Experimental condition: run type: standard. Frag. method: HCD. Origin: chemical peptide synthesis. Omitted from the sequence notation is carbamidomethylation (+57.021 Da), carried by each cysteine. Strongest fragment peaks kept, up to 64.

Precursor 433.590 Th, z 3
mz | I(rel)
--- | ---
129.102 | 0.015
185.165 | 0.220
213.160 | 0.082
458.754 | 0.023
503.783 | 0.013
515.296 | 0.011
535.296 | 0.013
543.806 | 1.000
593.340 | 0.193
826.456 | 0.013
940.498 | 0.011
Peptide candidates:
#1 LVGIIREWANK (probable)
Backbone bonds with an ion: 4 of 10
Measured neutral mass: 1297.748 Da
Residues whose order the peaks leave open: I5-K11
Fragment assignments: {"129.102": "y1-H2O", "185.165": "a2", "213.160": "b2", "458.754": "y7²⁺", "515.296": "y8²⁺", "535.296": "y9-NH3²⁺", "543.806": "y9²⁺", "593.340": "y10²⁺"}